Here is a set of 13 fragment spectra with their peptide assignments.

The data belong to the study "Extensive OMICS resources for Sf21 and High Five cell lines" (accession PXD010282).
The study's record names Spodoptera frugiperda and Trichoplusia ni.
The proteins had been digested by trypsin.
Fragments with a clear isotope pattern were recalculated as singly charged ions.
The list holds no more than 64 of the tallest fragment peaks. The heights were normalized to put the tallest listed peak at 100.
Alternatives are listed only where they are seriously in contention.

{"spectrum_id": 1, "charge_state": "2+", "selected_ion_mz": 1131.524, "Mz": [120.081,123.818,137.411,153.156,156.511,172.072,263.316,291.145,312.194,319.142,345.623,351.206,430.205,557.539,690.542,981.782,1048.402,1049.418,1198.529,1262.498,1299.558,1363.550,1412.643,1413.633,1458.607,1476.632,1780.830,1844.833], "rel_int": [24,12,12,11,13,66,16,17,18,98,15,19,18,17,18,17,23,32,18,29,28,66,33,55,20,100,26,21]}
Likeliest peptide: GNFVGPTILTDVSTNM[Oxidation]EC[Carbamidomethyl]YK (prob. 0.90)
Fragment ions: imm. F at 120.08; b2+ at 172.07; a3+ at 291.15; b3+ at 319.14; y8+ at 1048.40; y10+ at 1262.50; y11-CH4SO+ at 1299.56; y11+ at 1363.55; y12-H2O+ at 1458.61; y12+ at 1476.63; y16-CH4SO+ at 1780.83; y16+ at 1844.83

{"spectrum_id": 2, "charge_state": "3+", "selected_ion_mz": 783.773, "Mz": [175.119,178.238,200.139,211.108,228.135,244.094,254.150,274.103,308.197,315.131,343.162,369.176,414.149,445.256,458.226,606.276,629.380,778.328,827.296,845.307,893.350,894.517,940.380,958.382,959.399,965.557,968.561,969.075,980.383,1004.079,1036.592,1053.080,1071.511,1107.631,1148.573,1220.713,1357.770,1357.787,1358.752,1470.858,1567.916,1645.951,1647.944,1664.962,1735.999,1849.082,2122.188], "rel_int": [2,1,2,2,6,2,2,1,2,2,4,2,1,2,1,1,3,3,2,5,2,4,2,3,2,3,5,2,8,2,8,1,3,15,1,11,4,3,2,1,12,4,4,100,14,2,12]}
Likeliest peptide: VQDASLAPPLHLAAAAGHEVLLR (prob. 0.99)
Fragment ions: y1+ at 175.12; a2+ at 200.14; b2-NH3+ at 211.11; b2+ at 228.14; int. QD at 244.09; int. DAS at 274.10; int. PPL at 308.20; int. QDA at 315.13; b3+ at 343.16; int. PPLH at 445.26; int. PPLHLA at 629.38; y8+ at 894.52; y9+ at 965.56; y19++ at 968.56; y20++ at 1004.08; y10+ at 1036.59; y21-NH3++ at 1053.08; y11+ at 1107.63; y12+ at 1220.71; y13+ at 1357.77; y14+ at 1470.86; y15+ at 1567.92; y16-NH3+ at 1647.94; y16+ at 1664.96; y17+ at 1736.00; y18+ at 1849.08; y21+ at 2122.19

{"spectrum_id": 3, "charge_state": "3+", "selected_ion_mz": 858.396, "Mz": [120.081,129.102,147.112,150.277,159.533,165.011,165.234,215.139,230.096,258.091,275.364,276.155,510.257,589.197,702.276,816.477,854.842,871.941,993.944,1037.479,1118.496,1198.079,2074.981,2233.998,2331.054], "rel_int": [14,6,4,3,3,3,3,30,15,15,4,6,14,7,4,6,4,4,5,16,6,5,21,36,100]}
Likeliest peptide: ELPC[Carbamidomethyl]SEDLYESDRNELISFEK (prob. 0.90)
Fragment ions: imm. F at 120.08; y1-H2O+ at 129.10; y1+ at 147.11; a2+ at 215.14; int. PC[Carbamidomethyl]-CO at 230.10; int. PC[Carbamidomethyl] at 258.09; y2+ at 276.16; y4+ at 510.26; int. PC[Carbamidomethyl]SED at 589.20; int. PC[Carbamidomethyl]SEDL at 702.28; y14++ at 871.94; y17++ at 1037.48; y18+ at 2234.00; y19+ at 2331.05

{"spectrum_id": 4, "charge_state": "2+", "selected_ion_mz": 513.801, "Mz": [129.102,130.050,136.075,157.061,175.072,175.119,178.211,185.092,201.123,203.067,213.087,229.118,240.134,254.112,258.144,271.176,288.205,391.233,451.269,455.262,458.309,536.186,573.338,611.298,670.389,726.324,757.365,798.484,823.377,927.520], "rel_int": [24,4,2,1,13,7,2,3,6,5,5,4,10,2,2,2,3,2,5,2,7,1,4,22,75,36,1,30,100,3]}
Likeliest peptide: VEKPDILGR (prob. 0.98)
Fragment ions: y1+ at 175.12; a2+ at 201.12; b2+ at 229.12; y7-NH3++ at 391.23; y8-H2O++ at 455.26; y4+ at 458.31; y5+ at 573.34; y6+ at 670.39; y7+ at 798.48; y8+ at 927.52

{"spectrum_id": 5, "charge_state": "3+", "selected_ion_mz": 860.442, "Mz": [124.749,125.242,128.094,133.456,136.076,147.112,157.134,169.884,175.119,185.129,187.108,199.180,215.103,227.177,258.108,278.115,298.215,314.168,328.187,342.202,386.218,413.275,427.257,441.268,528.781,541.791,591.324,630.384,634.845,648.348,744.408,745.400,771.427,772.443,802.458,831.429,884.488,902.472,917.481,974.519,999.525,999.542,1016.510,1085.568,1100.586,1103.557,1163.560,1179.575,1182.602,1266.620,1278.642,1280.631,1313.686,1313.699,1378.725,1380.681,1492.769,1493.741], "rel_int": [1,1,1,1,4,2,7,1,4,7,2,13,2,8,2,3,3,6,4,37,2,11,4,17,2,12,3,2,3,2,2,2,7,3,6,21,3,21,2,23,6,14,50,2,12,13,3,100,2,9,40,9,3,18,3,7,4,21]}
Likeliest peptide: ALLAHGAHIDTVNYEGDTAEQLLK (prob. 0.99)
Fragment ions: imm. Y at 136.08; y1+ at 147.11; a2+ at 157.13; b2+ at 185.13; b3+ at 298.22; y6-H2O++ at 342.20; b8++ at 386.22; b11-H2O++ at 541.79; b12-H2O++ at 591.32; y5+ at 630.38; b13-H2O++ at 648.35; b8+ at 771.43; y7+ at 802.46; y8+ at 917.48; y9+ at 974.52; b10+ at 999.54; y10-H2O+ at 1085.57; b11+ at 1100.59; y10+ at 1103.56; y11+ at 1266.62; b13+ at 1313.70; y12+ at 1380.68

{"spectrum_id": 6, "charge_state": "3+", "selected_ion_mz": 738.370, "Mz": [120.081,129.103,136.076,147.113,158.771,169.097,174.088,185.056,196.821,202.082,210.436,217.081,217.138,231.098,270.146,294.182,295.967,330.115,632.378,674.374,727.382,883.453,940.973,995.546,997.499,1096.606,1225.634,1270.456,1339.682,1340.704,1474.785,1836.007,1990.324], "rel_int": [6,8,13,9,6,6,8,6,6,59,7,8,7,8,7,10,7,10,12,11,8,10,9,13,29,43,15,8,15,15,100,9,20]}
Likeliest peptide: SNLDTTELNETSYLELSRK (prob. 0.90)
Fragment ions: y1-H2O+ at 129.10; imm. Y at 136.08; y1+ at 147.11; a2+ at 174.09; b2-NH3+ at 185.06; b2+ at 202.08; int. DT at 217.08; int. TE at 231.10; y5+ at 632.38; y15-H2O++ at 883.45; y16-H2O++ at 940.97; y8+ at 995.55; y17-H2O++ at 997.50; y9+ at 1096.61; y10+ at 1225.63; y11+ at 1339.68

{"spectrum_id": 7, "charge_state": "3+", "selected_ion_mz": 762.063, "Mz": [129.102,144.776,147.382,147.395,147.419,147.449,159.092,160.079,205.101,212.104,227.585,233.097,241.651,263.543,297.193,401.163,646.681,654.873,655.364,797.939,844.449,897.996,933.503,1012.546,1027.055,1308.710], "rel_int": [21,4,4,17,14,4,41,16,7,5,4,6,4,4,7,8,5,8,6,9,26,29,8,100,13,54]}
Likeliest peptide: MTWASIASQPAKPAPSTQGGAVK (prob. 0.90)
Fragment ions: y1-H2O+ at 129.10; imm. W at 159.09; a2+ at 205.10; b2+ at 233.10; int. PAK at 297.19; b3-H2O+ at 401.16; y14++ at 654.87; y17++ at 797.94; y9+ at 844.45; y19++ at 898.00; y20++ at 933.50; y11+ at 1012.55; y14+ at 1308.71

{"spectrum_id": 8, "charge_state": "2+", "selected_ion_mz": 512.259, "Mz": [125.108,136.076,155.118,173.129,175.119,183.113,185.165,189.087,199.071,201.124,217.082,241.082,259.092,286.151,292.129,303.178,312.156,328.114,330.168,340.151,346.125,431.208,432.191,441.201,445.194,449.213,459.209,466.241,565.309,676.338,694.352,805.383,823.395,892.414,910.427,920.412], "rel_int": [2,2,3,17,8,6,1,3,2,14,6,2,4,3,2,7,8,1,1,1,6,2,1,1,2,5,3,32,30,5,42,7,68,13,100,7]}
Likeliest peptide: LSEEVYQR (prob. 0.99)
Fragment ions: imm. Y at 136.08; a2+ at 173.13; y1+ at 175.12; b2-H2O+ at 183.11; int. SE-CO at 189.09; int. SE-H2O at 199.07; b2+ at 201.12; int. SE at 217.08; int. EE-H2O at 241.08; int. EE at 259.09; y2-NH3+ at 286.15; int. YQ at 292.13; y2+ at 303.18; b3-H2O+ at 312.16; int. SEE-H2O at 328.11; b3+ at 330.17; int. SEE at 346.13; b4-H2O+ at 441.20; int. SEEV at 445.19; y3-NH3+ at 449.21; b4+ at 459.21; y3+ at 466.24; y4+ at 565.31; y5-H2O+ at 676.34; y5+ at 694.35; y6-H2O+ at 805.38; y6+ at 823.40; y7-H2O+ at 892.41; y7+ at 910.43

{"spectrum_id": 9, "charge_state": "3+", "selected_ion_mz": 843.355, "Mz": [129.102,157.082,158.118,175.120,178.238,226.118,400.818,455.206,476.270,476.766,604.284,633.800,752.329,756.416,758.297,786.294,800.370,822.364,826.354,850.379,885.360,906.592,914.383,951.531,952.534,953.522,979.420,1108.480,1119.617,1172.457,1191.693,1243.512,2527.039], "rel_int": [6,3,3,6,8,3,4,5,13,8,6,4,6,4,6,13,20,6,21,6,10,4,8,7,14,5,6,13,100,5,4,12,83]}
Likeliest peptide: STEHDSEVKDDLEEYM[Oxidation]EYHR (prob. 0.90)
Fragment ions: y1+ at 175.12; y4+ at 604.28; y11++ at 758.30; b7+ at 786.29; y12++ at 822.36; b8+ at 885.36; y6+ at 914.38; y8+ at 1172.46; b11+ at 1243.51

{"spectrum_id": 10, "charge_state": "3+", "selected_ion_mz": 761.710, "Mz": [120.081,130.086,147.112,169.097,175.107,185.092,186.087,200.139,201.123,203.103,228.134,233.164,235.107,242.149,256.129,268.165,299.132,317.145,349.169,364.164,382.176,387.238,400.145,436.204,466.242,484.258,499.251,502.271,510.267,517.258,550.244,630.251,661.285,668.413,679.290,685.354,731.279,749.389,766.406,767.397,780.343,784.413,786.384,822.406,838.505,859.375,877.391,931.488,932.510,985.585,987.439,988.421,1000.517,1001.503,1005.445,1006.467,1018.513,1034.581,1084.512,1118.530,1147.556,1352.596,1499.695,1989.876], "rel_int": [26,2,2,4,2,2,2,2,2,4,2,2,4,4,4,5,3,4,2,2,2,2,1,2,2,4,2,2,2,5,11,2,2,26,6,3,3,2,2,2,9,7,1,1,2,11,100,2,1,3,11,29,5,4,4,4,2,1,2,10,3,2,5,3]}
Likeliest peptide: TTNLSPAVFSFLQPTENSSDK (prob. 0.99)
Fragment ions: imm. F at 120.08; y1-NH3+ at 130.09; y1+ at 147.11; int. PA at 169.10; a2+ at 175.11; b2-H2O+ at 185.09; int. NL-CO at 200.14; int. LS at 201.12; b2+ at 203.10; int. NL at 228.13; int. FS at 235.11; int. LQ at 242.15; int. SPA at 256.13; int. PAV at 268.17; b3-H2O+ at 299.13; b3+ at 317.15; y3+ at 349.17; int. FSF-H2O at 364.16; int. FSF at 382.18; y4+ at 436.20; b5-H2O+ at 499.25; b5+ at 517.26; y5+ at 550.24; y6-H2O+ at 661.29; y6+ at 679.29; b7+ at 685.35; b8-H2O+ at 766.41; b8-NH3+ at 767.40; y7+ at 780.34; b8+ at 784.41; y8-H2O+ at 859.38; y8+ at 877.39; b9+ at 931.49; y9-H2O+ at 987.44; y9-NH3+ at 988.42; b10-H2O+ at 1000.52; b10-NH3+ at 1001.50; y9+ at 1005.45; b10+ at 1018.51; y10+ at 1118.53; y13+ at 1499.70

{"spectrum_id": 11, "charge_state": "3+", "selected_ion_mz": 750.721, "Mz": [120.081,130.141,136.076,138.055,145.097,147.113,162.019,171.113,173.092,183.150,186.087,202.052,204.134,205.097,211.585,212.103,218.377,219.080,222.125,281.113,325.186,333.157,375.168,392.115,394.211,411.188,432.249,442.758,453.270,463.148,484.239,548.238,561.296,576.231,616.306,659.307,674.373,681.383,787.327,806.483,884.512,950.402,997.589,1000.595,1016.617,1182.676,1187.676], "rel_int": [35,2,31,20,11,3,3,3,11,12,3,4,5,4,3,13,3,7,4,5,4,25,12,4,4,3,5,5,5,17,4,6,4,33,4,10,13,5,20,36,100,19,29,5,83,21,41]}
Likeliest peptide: AM[Oxidation]EDIPNYLGNPINAFTLIK (prob. 0.90)
Fragment ions: imm. F at 120.08; imm. Y at 136.08; y1+ at 147.11; int. LG at 171.11; int. NA at 186.09; int. PN at 212.10; b2+ at 219.08; int. IPN at 325.19; int. NAF at 333.16; int. PNY at 375.17; int. M[Oxidation]ED at 392.12; b4+ at 463.15; a5+ at 548.24; b5+ at 576.23; b7+ at 787.33; y7+ at 806.48; b8+ at 950.40; y9+ at 1016.62; y11+ at 1187.68

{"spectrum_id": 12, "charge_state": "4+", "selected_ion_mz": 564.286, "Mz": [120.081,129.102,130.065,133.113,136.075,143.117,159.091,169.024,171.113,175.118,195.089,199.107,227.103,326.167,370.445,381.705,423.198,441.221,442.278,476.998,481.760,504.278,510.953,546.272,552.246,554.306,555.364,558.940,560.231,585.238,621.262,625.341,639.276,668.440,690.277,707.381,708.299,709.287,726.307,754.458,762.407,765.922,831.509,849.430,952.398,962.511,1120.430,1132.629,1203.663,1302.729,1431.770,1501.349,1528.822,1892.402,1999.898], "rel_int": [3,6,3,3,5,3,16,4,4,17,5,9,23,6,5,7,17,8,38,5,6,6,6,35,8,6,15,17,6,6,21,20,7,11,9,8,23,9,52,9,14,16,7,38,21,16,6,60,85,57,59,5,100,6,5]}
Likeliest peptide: HGLDESSPEVAGLLSHALHER (prob. 0.99)
Fragment ions: int. GL-CO at 143.12; int. GL at 171.11; y1+ at 175.12; b2+ at 195.09; int. PE-CO at 199.11; int. PE at 227.10; y6++ at 381.71; b4+ at 423.20; y3+ at 441.22; y8++ at 481.76; b5+ at 552.25; y4+ at 554.31; b6-H2O+ at 621.26; y5+ at 625.34; b6+ at 639.28; y13-H2O++ at 707.38; b7-H2O+ at 708.30; b7+ at 726.31; y6+ at 762.41; y7+ at 849.43; b9+ at 952.40; y8+ at 962.51; y10+ at 1132.63; y11+ at 1203.66; y12+ at 1302.73; y13+ at 1431.77; y14+ at 1528.82

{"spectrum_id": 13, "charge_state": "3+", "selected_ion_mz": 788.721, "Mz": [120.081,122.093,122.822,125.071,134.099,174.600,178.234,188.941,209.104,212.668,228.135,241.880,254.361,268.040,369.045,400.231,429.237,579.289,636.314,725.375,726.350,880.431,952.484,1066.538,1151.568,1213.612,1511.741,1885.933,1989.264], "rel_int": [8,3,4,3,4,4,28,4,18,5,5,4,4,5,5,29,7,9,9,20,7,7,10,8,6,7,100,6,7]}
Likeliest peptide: HAELQGPFAEAFNNLSTHPQR (prob. 0.90)
Fragment ions: imm. F at 120.08; b2+ at 209.10; y3+ at 400.23; b5+ at 579.29; b6+ at 636.31; y6+ at 725.38; b8+ at 880.43; y8+ at 952.48; y9+ at 1066.54; b11+ at 1151.57; y10+ at 1213.61